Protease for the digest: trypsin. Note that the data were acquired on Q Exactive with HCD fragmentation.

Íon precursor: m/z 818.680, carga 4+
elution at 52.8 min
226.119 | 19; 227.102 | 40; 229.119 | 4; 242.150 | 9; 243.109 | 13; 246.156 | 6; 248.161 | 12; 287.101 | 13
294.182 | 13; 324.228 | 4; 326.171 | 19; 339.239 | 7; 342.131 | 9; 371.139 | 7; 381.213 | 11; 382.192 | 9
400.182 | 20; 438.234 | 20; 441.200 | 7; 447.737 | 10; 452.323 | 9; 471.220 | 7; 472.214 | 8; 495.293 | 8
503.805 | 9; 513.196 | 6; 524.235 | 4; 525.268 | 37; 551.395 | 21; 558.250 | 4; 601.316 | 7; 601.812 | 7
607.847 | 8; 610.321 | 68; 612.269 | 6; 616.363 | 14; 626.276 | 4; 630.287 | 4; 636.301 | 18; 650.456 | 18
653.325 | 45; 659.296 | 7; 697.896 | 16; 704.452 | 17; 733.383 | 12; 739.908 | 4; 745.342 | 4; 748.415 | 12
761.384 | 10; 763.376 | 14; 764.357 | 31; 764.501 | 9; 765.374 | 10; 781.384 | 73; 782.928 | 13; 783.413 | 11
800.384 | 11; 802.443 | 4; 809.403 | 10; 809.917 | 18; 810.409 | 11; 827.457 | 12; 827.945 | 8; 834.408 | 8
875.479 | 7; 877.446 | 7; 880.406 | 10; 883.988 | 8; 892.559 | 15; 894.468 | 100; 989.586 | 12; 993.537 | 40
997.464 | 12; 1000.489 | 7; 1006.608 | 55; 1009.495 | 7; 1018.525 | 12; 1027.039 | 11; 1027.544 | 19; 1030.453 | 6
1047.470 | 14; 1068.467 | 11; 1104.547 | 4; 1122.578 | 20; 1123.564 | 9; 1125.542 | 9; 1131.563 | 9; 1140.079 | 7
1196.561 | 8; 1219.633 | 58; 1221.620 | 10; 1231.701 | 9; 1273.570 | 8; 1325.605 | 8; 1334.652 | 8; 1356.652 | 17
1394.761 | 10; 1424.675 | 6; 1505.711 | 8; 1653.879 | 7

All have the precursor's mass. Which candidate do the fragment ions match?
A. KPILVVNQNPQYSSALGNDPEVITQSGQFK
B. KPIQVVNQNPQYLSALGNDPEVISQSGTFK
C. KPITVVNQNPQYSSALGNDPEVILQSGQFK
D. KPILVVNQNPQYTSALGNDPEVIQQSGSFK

Answer: D, KPILVVNQNPQYTSALGNDPEVIQQSGSFK.

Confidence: 99%
Interpreted peaks: 226.12 internal-PQ, 227.10 internal-PE, 229.12 internal-EV, 242.15 internal-IQ, 243.11 internal-NQ, 287.10 internal-GND, 294.18 y2+, 324.23 internal-PIL, 326.17 internal-PEV, 339.24 b3+, 342.13 internal-DPE, 381.21 y3+, 382.19 y7-H2O++, 400.18 internal-LGND, 438.23 y4+, 441.20 internal-DPEV, 447.74 y8++, 452.32 b4+, 495.29 b9-NH3++, 503.81 b9++, 525.27 y5+, 551.40 b5+, 601.32 y11-H2O++, 601.81 y11-NH3++, 607.85 b11-NH3++, 610.32 y11++, 616.36 b11++, 636.30 y6-NH3+, 650.46 b6+, 653.33 y6+, 697.90 b12++, 739.91 b13-NH3++, 748.42 b13++, 763.38 y7-H2O+, 764.36 y7-NH3+, 764.50 b7+, 781.38 y7+, 782.93 b14-H2O++, 783.41 b14-NH3++, 809.92 y15++, 827.46 b15++, 875.48 b16-NH3++, 877.45 y8-NH3+, 883.99 b16++, 892.56 b8+, 894.47 y8+, 989.59 b9-NH3+, 993.54 y9+, 1006.61 b9+, 1018.53 b19-NH3++, 1027.04 b19++, 1027.54 b19++ isotope, 1122.58 y10+, 1131.56 b21-NH3++, 1140.08 b21++, 1219.63 y11+, 1231.70 b11+, 1334.65 y12+, 1394.76 b12+, 1505.71 y14+, 1653.88 b15+